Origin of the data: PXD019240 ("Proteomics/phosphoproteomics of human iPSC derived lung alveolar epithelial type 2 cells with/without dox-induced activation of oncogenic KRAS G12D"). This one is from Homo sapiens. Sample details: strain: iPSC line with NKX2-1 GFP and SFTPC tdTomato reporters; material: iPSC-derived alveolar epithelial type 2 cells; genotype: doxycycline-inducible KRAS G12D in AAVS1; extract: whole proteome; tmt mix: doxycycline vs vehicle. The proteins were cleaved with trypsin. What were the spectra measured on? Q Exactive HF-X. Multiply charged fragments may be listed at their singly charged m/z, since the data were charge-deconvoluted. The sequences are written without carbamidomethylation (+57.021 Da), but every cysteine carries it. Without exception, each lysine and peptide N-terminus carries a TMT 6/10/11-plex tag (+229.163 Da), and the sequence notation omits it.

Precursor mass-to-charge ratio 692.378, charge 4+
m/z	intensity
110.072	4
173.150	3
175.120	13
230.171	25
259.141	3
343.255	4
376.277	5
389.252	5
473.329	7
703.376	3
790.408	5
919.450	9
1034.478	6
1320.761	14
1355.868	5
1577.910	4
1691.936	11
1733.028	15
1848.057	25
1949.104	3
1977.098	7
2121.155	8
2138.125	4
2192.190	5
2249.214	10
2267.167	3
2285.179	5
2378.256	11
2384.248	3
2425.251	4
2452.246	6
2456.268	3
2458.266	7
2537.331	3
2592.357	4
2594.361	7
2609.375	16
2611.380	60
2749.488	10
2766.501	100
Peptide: IVKMNKSEDDESGAGELTR [99%]
Modifications: only the fixed ones
Formula: C108[13C]12H203N28[15N]3O40S
Calculated monoisotopic mass: 2765.4838 Da
Backbone bonds with an ion: 10 of 18
From protein: DNA replication licensing factor MCM7 (MCM7, P33993)
Measured neutral mass: 2765.483 Da
Order not shown by the fragments: V2-D9, L17-T18
Peak annotations: {"prec+": 2766.501, "cleaved tag": 230.171, "b(10)+": 1848.057, "b(9)+": 1733.028, "y(1)+": 175.120, "b(16)+": 2378.256, "b(15)+": 2249.214, "y(9)+": 919.450, "b(13)+": 2121.155, "b(11)+": 1977.098, "y(10)+": 1034.478, "y(8)+": 790.408, "b(14)+": 2192.190, "y(3)+": 389.252, "b(1)+": 343.255, "y(7)+": 703.376, "y(2)-NH3+": 259.141, "a(11)+": 1949.104}